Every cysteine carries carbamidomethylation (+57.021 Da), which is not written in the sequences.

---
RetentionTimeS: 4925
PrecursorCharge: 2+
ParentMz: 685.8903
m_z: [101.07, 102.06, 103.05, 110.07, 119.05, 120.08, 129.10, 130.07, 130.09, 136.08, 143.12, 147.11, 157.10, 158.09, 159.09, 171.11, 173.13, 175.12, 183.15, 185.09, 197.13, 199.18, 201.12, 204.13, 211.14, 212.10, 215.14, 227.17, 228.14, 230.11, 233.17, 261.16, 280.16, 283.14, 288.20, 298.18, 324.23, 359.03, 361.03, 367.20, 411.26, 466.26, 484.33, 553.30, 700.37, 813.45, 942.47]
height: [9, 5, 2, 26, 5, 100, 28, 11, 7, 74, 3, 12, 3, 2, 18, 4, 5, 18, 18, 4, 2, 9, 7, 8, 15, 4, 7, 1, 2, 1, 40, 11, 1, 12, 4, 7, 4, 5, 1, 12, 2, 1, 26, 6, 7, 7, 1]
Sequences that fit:
1. FISPLLFSVYGK | 99%
Mods: none
Mass error: +1.1 ppm
Intensity explained: 69%
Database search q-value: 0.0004
Observed mass: 1369.766 Da
Fragment ions:
y1 147.11
y2 204.13
y3 367.20
y4 466.26
y5 553.30
y6 700.37
y7 813.45
b2 261.16
y1-H2O 129.10
y1-NH3 130.09
a2 233.17
SP-CO internal 157.10
IS-CO internal 173.13
PL-CO internal 183.15
SP internal 185.09
LL-CO internal 199.18
IS internal 201.12
PL internal 211.14
LL internal 227.17
ISP-H2O internal 280.16
ISP internal 298.18
PLL internal 324.23
ISPL internal 411.26
immonium F 120.08
immonium Y 136.08

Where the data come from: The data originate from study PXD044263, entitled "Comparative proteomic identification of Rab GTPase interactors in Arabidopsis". Sample species: Arabidopsis thaliana. The sample: strain: Col-0; material: roots; treatment: naphthyl acetic acid; dose: 5 µM; time: 3 days after treatment (17 days growth); medium: 0.3x Murashige and Skoog, 1% sucrose, liquid; extract: anti-GFP co-immunoprecipitation of crosslinked microsomes. Proteins were digested with trypsin. Acquisition was done on Q Exactive.